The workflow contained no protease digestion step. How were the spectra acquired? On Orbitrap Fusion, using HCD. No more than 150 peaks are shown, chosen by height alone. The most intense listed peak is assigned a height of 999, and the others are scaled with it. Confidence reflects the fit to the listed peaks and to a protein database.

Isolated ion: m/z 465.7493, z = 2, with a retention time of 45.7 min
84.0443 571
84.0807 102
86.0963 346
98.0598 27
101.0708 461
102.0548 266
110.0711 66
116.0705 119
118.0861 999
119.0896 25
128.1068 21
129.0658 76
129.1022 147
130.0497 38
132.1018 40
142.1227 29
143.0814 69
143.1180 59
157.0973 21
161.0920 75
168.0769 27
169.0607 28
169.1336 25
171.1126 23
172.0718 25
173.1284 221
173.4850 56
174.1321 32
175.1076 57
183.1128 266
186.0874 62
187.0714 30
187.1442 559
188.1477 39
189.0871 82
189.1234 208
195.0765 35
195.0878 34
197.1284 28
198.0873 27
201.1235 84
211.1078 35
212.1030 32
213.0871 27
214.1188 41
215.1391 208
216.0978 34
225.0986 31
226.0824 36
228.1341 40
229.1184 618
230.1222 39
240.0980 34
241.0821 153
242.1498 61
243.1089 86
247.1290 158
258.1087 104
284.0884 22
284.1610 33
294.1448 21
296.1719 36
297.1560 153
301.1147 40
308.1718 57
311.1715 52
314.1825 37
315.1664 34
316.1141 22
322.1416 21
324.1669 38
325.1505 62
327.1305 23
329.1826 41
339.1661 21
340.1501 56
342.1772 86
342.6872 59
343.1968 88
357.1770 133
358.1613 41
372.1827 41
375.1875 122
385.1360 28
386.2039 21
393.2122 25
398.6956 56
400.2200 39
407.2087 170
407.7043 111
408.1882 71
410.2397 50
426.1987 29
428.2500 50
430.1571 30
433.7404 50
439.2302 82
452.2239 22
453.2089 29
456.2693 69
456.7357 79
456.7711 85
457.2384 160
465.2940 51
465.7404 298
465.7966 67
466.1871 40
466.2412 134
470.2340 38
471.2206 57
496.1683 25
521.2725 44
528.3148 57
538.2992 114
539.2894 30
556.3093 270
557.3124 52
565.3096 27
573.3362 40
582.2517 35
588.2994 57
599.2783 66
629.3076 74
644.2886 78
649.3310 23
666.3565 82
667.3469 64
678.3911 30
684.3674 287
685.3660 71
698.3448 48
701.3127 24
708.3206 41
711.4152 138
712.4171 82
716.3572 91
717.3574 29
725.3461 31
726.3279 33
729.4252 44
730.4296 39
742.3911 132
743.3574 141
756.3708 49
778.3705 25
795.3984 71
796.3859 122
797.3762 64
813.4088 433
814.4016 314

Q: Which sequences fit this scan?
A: TLQGGVQEV
Confidence in the match: 99%

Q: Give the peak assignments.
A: 118.0861: y1; 229.1184: y2-H2O; 84.0443: E-H2O immonium; 187.1442: a2; 101.0708: Q immonium; 813.4088: b8; 86.0963: L/I immonium; 684.3674: b7; 556.3093: b6; 102.0548: E immonium; 215.1391: b2; 457.2384: b5; 247.1290: y2; 129.1022: internal GV-CO; 357.1770: y3-H2O; 796.3859: b8-NH3; 375.1875: y3; 538.2992: b6-H2O; 258.1087: internal QE; 716.3572: y7; 343.1968: b3; 342.1772: internal QGGV; 243.1089: internal QGG; 439.2302: b5-H2O; 666.3565: b7-H2O; 795.3984: b8-H2O; 685.3660: b7 iso1; 667.3469: b7-NH3; 186.0874: internal QG; 242.1498: internal LQ; 528.3148: a6; 588.2994: y6; 557.3124: b6 iso1; 698.3448: y7-H2O; 358.1613: y3-NH3; 214.1188: internal GGV; 228.1341: internal VQ; 230.1222: y2-H2O iso1; 400.2200: b4; 188.1477: a2 iso1; 240.0980: internal QE-H2O; 717.3574: y7 iso1; 197.1284: b2-H2O; 119.0896: y1 iso1; 157.0973: internal GV

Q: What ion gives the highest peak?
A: That's y1 at m/z 118.0861, in other words the last residue (V), charge 1+.

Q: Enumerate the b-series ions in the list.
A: b2, b3, b4, b5, b6, b7 and b8.

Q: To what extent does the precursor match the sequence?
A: Expected m/z 465.7482; deviation +2.4 ppm.

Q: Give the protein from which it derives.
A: Neurotrophin receptor-interacting factor homolog (ZNF274, Q96GC6), residues 370 to 378.